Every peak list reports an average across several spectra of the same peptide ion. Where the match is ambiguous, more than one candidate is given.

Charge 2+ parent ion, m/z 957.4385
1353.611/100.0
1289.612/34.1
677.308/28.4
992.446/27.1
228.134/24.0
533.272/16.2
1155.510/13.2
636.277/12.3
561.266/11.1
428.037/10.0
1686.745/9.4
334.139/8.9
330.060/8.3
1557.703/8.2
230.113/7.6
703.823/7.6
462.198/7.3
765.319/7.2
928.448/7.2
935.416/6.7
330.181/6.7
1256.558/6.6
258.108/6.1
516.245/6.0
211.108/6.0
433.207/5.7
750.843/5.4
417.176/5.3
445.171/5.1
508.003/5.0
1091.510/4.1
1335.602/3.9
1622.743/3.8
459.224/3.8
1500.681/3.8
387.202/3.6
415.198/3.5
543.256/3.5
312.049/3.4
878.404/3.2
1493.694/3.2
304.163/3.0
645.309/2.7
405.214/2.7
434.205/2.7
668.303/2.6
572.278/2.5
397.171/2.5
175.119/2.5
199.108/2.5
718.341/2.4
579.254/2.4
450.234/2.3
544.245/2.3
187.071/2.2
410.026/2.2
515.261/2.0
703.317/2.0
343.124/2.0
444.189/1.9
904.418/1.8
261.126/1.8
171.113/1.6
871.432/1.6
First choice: VQEGFPTYGGLEGGAM(ox)ER (very high)
Modifications: oxidation on M16 | Calculated mass: 1912.8625 Da | Protein's organism: Escherichia coli
Peak labels:
175.119	y1
304.163	y2
579.254	y5
636.277	y6
765.319	y7
878.404	y8
935.416	y9
992.446	y10
1155.510	y11
1256.558	y12
1353.611	y13
677.308	y13²⁺
1500.681	y14
750.843	y14²⁺
1557.703	y15
1686.745	y16
228.134	b2
561.266	b5
387.202	y3-CH4SO
515.261	y5-CH4SO
572.278	y6-CH4SO
871.432	y9-CH4SO
928.448	y10-CH4SO
1091.510	y11-CH4SO
1289.612	y13-CH4SO
645.309	y13-CH4SO²⁺
668.303	y13-H2O²⁺
1493.694	y15-CH4SO
1622.743	y16-CH4SO
211.108	b2-NH3
397.171	b4-NH3
543.256	b5-H2O
544.245	b5-NH3
904.418	b8-H2O
533.272	a5
171.113	int. GL
187.071	int. EG
199.108	int. PT
230.113	int. QE-CO
258.108	int. QE
334.139	int. EGF
462.198	int. QEGF

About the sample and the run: The analysed material came from Escherichia coli. The fragmentation method was HCD.